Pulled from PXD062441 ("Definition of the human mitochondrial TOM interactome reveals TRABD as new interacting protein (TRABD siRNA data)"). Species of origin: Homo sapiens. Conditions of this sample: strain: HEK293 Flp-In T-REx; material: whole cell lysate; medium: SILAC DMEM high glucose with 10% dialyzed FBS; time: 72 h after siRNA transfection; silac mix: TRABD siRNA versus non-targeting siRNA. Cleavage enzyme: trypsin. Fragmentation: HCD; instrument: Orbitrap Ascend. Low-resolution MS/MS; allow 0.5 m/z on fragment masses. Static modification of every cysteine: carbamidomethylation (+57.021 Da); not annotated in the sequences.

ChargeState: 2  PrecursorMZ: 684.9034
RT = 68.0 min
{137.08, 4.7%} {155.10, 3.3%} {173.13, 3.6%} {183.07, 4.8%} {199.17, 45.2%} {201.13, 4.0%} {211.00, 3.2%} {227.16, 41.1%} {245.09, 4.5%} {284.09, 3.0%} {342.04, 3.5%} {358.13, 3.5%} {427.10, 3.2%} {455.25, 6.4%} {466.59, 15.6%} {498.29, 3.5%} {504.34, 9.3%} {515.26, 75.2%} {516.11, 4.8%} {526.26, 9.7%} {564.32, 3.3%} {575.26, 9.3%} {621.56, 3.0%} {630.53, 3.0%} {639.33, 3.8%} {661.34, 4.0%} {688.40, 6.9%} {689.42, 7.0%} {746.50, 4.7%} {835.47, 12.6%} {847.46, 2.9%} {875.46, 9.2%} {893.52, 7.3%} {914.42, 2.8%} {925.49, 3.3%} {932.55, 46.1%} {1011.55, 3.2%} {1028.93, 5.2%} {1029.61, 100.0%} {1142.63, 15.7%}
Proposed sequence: IIIPPFLAYGEK[Label:13C(6)15N(2)] (confidence 99%)
Precursor error: -1.6 ppm | Source protein: Peptidyl-prolyl cis-trans isomerase FKBP10 (FKBP10, Q96AY3) | Location: 229-240 | Residues whose order the peaks leave open: Y9-G10
Marked peaks: 1029.61 y9 | 515.26 y9^2+ | 932.55 y8 | 199.17 a2 | 227.16 b2 | 1142.63 y10 | 466.59 y8^2+ | 835.47 y7 | 575.26 y5 | 504.34 y4 | 688.40 y6 | 137.08 y1-H2O | 155.10 y1 | 1011.55 y9-H2O | 284.09 y2 | 914.42 y8-H2O